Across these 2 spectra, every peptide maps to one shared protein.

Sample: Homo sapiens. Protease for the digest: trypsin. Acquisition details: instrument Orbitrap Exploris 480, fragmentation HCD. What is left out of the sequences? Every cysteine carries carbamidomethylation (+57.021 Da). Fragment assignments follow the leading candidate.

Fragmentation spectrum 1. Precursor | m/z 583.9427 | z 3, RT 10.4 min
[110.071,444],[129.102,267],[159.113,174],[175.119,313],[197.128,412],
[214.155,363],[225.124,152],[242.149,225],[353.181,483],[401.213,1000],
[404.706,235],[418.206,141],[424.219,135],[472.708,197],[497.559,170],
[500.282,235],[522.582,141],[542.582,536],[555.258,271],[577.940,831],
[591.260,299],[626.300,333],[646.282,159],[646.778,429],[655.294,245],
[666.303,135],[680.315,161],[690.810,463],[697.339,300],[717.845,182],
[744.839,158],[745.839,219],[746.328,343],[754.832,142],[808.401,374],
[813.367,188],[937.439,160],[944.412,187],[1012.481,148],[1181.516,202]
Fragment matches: 175.119 [y1 +R] | 401.213 [y3 +PE] | 500.282 [y4 +V] | 808.401 [y8] | 404.706 [y8++] | 937.439 [y9 +E] | 1181.516 [y11 +DE] | 591.260 [y11++] | 655.294 [y12++ +Q] | 690.810 [y13++ +A] | 754.832 [y14++ +Q] | 242.149 [b2 +QL] | 813.367 [b7] | 646.282 [y12-H2O++] | 646.778 [y12-NH3++] | 745.839 [y14-H2O++] | 746.328 [y14-NH3++] | 225.124 [b2-NH3] | 353.181 [b3-NH3] | 424.219 [b4-NH3] | 666.303 [b13-H2O++] | 214.155 [a2] | 577.940 [precursor-H2O+++] | 197.128 [int. VP] | 110.071 [imm H]
Likeliest peptide: QLQAQDEEGGGHVPER
Conf.: secure, 99%

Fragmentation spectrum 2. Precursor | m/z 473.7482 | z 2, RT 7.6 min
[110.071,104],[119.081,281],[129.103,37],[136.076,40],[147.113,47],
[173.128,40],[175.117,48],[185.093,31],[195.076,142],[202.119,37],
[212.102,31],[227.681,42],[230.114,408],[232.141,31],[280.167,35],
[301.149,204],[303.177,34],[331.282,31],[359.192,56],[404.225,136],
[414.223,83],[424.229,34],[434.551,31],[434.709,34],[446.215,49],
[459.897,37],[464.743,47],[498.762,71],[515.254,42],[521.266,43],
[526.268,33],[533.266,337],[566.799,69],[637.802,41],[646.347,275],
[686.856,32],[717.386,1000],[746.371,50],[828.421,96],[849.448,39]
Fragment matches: 175.117 [y1 +R] | 232.141 [y2 +G] | 303.177 [y3 +A] | 404.225 [y4 +T] | 533.266 [y5 +E] | 646.347 [y6 +I] | 717.386 [y7 +A] | 359.192 [y7++] | 230.114 [b2 +TQ] | 301.149 [b3 +A] | 515.254 [y5-H2O] | 828.421 [y8-NH3] | 414.223 [y8-H2O++] | 212.102 [b2-H2O] | 202.119 [a2] | 464.743 [precursor-H2O++]
Likeliest peptide: TQAIETAGR
Conf.: secure, 99%

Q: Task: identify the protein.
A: Lymphocyte-specific protein 1 (LSP1, P33241).

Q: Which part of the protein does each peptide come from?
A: QLQAQDEEGGGHVPER (43-58), TQAIETAGR (235-243).

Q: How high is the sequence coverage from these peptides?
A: Sequence coverage: 25/339 residues, 7%.